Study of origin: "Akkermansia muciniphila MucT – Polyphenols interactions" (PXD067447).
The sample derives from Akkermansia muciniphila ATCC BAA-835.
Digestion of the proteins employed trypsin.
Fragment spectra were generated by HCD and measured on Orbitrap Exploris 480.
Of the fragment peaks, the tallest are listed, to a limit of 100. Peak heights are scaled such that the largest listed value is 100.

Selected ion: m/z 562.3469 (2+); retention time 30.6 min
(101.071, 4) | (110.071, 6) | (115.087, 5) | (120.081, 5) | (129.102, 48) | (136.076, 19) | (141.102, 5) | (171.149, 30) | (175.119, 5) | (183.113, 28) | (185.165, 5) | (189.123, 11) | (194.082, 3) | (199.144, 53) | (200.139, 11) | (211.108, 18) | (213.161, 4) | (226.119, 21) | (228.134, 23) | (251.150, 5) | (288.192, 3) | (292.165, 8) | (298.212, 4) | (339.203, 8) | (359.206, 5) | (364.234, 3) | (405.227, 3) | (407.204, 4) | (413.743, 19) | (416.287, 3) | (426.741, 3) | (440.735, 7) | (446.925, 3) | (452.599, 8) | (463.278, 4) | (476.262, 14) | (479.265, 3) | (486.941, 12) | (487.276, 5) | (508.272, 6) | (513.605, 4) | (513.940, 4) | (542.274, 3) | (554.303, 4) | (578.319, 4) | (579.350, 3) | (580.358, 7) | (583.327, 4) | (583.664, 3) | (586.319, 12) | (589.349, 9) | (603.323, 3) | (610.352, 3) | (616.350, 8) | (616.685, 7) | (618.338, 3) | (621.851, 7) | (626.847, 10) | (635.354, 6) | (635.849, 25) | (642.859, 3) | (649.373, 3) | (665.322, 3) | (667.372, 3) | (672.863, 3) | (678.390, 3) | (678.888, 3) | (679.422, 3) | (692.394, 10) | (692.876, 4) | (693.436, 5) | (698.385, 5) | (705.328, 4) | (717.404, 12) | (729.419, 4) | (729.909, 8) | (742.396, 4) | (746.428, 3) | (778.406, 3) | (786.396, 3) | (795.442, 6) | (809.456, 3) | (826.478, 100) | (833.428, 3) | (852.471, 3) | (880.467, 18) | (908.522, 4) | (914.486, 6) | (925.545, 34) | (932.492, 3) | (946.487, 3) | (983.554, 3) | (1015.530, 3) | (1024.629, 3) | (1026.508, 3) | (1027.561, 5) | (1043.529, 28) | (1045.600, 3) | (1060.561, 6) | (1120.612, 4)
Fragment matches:
a2	171.149
b2	199.144
b3	298.212
y7-NH3 2+	405.227
y7 2+	413.743
y8 2+	463.278
int. PVRLN	580.358
int. PVRLNI	693.436
y6	729.419
y7-NH3	809.456
y7	826.478
y8-NH3	908.522
y8	925.545
Top candidate: VVVPVRLNID (0.90)
Elemental formula: C51H90N14O14 | Mass error: +2.8 ppm | Share of listed intensity explained: 30% | Backbone bonds with an ion: 3 of 9 | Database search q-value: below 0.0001 | Organism: Akkermansia muciniphila | Residues the ladder does not order: V5-D10
Likely also present: LNPQIHLQYYKVLG, 3+, precursor 562.65. Ions: y2 189.123, b2 228.134, y3 288.192, y4 416.287, y5 579.350, y8 983.554, y9 1120.612